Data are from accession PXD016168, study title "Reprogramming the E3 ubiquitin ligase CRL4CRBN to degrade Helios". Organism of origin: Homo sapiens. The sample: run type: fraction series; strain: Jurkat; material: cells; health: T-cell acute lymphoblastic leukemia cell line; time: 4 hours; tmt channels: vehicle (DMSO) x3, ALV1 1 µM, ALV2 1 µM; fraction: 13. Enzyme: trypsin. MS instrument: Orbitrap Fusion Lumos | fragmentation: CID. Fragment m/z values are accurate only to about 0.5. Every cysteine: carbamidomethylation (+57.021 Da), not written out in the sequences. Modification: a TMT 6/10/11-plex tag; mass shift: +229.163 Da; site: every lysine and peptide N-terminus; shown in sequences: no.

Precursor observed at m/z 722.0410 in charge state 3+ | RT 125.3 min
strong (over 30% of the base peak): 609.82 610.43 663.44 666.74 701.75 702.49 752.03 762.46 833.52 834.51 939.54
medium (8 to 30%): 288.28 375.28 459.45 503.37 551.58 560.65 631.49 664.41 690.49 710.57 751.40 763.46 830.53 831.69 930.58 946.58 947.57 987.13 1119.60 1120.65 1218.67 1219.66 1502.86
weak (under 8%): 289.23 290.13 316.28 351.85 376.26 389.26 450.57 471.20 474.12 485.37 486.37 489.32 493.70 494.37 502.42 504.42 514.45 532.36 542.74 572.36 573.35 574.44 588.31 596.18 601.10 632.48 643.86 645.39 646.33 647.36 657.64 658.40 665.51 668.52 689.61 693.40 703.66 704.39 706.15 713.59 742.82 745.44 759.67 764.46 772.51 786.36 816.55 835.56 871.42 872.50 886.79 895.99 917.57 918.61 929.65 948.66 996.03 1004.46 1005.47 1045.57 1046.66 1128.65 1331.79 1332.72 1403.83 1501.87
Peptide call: GNMVAQSSDVIAVCQSLR - 0.99
Elemental formula: C86[13C]4H155N26[15N]O30S2; Calculated mass: 2163.0979 Da; Cleavages seen: 13 of 17; Protein: MMS19 nucleotide excision repair protein homolog (MMS19, Q96T76); Precursor neutral mass: 2163.101 Da; Order taken from the database: G1-M3, S8-D9, L17-R18
Fragment assignments: 288.28 (y2+); 375.28 (y3+); 459.45 (b7++); 485.37 (y4-H2O+); 486.37 (y4-NH3+); 503.37 (y4+); 532.36 (b3+); 551.58 (b9-H2O++); 560.65 (b9++); 609.82 (b10++); 631.49 (b4+); 632.48 (b4+ isotope); 645.39 (y5-H2O+); 646.33 (y5-NH3+); 663.44 (y5+); 664.41 (y5+ isotope); 666.74 (b11++); 701.75 (b12++); 702.49 (b5+); 703.66 (b5+ isotope); 745.44 (y6-NH3+); 751.40 (b13++); 762.46 (y6+); 763.46 (y6+ isotope); 830.53 (b6+); 831.69 (b14++); 833.52 (y7+); 834.51 (y7+ isotope); 917.57 (b7+); 918.61 (b7+ isotope); 946.58 (y8+); 1045.57 (y9+); 1119.60 (b9+); 1218.67 (b10+); 1331.79 (b11+); 1501.87 (b13+)